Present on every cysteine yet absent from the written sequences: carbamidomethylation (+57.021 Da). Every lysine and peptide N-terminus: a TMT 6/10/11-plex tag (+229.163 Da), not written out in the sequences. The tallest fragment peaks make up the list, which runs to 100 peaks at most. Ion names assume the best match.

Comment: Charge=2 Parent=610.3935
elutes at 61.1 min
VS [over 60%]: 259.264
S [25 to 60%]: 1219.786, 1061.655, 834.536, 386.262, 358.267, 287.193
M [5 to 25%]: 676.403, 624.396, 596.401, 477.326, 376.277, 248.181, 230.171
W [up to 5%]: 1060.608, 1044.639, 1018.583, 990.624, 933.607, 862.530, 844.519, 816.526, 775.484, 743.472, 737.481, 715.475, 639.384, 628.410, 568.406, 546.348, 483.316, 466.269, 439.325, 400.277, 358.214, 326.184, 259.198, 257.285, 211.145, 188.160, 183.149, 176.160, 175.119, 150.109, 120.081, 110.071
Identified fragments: [(376.28, "y1 +K"), (477.33, "y2 +T"), (624.40, "y3 +F"), (737.48, "y4 +I"), (834.54, "y5 +P"), (933.61, "y6 +V"), (287.19, "b1 +G"), (386.26, "b2 +V"), (483.32, "b3 +P"), (596.40, "b4 +I"), (743.47, "b5 +F"), (844.52, "b6 +T"), (816.53, "y5-H2O"), (259.20, "a1"), (358.27, "a2"), (568.41, "a4"), (715.48, "a5"), (1219.79, "precursor"), (183.15, "internal-PI-CO"), (211.15, "internal-PI"), (358.21, "internal-PIF"), (120.08, "imm. F"), (230.17, "cleaved tag")]
Peptide call: GVPIFTK
Assignment confidence: 0.99
PTMs: only the fixed ones | Precursor error: -1.4 ppm | Share of listed intensity explained: 61% | Protein: Spore coat protein I (cotI, O34656) | Position in protein: 159-165 | Organism: Bacillus subtilis | Neutral mass: 1218.772 Da | Specificity: one end was not made by the enzyme | Residues the ladder does not order: none

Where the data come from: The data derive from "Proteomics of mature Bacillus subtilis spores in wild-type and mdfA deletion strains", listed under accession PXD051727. Biological source: Bacillus subtilis PY79. Conditions of this sample: strain: PY79; material: mature spores; extract: high pH reversed-phase peptide fraction; fraction: 8. Proteins were proteolysed with trypsin. Analysis was carried out on Orbitrap Fusion.